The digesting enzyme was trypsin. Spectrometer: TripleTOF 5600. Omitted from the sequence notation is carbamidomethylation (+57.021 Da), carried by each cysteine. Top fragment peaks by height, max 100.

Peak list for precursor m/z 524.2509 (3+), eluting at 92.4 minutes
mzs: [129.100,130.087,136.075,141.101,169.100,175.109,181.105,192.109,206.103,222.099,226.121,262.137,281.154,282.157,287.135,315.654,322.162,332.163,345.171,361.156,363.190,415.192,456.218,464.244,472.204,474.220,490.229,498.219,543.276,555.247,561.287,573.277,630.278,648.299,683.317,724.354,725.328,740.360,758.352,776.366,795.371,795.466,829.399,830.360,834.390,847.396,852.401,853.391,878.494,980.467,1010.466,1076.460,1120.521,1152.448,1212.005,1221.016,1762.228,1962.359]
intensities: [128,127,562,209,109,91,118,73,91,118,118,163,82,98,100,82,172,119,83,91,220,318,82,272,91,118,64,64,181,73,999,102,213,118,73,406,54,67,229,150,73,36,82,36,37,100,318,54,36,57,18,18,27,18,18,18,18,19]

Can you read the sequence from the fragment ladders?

Converting the precursor at m/z 524.2509 (3+) to neutral mass gives 1569.731 Da.

y-ion ladder, read starting at the C-terminus, from H2O plus a proton (19.018):
y2 262.137: +243.119 = maybe D + K, or G + W, or R + S; order not shown
y3 363.190: +101.053 = T
y4 464.244: +101.054 = T
y5 561.287: +97.043 = P
y6 724.354: +163.067 = Y
y 852.401: +128.047 = maybe Q, or A + G; order not shown
y 980.467: +128.066 = maybe Q, or A + G; order not shown
Gap between the last y ion and the whole peptide (MH+): 590.27 = a gap (residues unknown)

b series, read from the N-terminus, beginning at a proton (1.007):
b2 169.100: +168.093 = maybe A + P; order not shown
b3 332.163: +163.063 = Y
b5 490.229: +158.066 = maybe A + S, or G + T; order not shown
b7 648.299: +158.070 = maybe A + S, or G + T; order not shown
b 776.366: +128.067 = maybe Q, or A + G; order not shown
b 847.396: +71.030 = A
b 1010.466: +163.070 = Y

Joining the ladders at b 490.229 and y 980.467: 101.05 = T
Joining the ladders at b 648.299 and y 980.467: 57.02 = G
Joining the ladders at b 648.299 and y 852.401: 71.05 = A
Joining the ladders at b 776.366 and y 852.401: 57.02 = G

The steps fix {168.093}Y{158.066}TGAGAYPTT{243.119}, where a mass stands for residues that they leave open.

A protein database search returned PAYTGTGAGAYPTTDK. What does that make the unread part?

PA accounts for the 168.093 gap (calc. 168.090).
TG accounts for the 158.066 gap (calc. 158.069).
DK accounts for the 243.119 gap (calc. 243.122).
Its calculated mass is 1569.731 Da, and the precursor gives 1569.731.

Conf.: 0.99
Labelled peaks: y_1-17 130.087, immonium Y 136.075, a_2 141.101, b_2 169.100, y_2 262.137, internal GTGA 287.135, b_3 332.163, y_3-18 345.171, y_3 363.190, b_4-18 415.192, y_4 464.244, b_5 490.229, y_5-18 543.276, y_5 561.287, b_6-18 573.277, b_7-18 630.278, b_7 648.299, y_6 724.354, b_9-18 758.352, b_9 776.366, b_10-18 829.399, y_8-18 834.390, b_10 847.396, y_8 852.401, y_10 980.467, b_11 1010.466, y_12-18 1120.521